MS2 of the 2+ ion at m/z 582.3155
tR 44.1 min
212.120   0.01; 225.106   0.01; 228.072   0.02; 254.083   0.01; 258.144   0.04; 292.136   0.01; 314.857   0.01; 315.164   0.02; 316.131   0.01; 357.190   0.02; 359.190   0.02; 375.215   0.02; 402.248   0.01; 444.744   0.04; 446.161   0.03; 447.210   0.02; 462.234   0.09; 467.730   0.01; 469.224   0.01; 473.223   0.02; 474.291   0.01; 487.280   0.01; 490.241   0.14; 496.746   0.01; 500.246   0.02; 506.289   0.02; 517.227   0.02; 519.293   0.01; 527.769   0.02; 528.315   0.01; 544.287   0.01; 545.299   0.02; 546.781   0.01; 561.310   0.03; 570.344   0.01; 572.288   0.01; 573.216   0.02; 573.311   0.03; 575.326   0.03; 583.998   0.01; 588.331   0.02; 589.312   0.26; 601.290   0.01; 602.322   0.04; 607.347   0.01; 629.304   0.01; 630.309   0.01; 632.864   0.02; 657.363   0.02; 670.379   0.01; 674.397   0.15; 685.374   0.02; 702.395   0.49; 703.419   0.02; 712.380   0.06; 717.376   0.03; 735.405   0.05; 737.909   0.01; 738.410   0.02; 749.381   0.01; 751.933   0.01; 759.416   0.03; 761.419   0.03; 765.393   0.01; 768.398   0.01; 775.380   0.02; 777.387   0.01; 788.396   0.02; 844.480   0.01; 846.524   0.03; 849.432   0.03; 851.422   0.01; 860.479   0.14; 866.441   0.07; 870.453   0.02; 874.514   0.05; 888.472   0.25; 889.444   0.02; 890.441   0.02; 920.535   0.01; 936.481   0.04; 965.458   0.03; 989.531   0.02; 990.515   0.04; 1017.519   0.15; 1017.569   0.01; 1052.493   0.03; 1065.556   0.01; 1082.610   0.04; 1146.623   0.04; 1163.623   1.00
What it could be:
1. ARFDVIWEK (almost certain)
Formula: C55H82N14O14
Precursor mass error: +2.5 ppm
Explained intensity: 68%
Measured neutral mass: 1162.616 Da
Stretches of unproven order: A1-R2
Annotated peaks: [(1163.623, "p"), (702.395, "b6"), (589.312, "b5"), (888.472, "b7"), (674.397, "y5"), (1017.519, "b8"), (860.479, "a7"), (490.241, "b4"), (462.234, "y3"), (444.744, "b7++"), (258.144, "y2-H2O"), (936.481, "y7"), (573.311, "p-H2O++"), (575.326, "y4"), (657.363, "y5-NH3"), (685.374, "b6-NH3"), (870.453, "b7-H2O"), (500.246, "b8-H2O++"), (375.215, "b3"), (473.223, "b4-NH3"), (572.288, "b5-NH3"), (316.131, "internal WE")]

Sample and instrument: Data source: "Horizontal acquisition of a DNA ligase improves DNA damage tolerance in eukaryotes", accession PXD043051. Species sampled: Adineta vaga. Conditions of this sample: material: whole animal soluble protein extract. Proteins were digested with trypsin. Acquired on timsTOF Pro.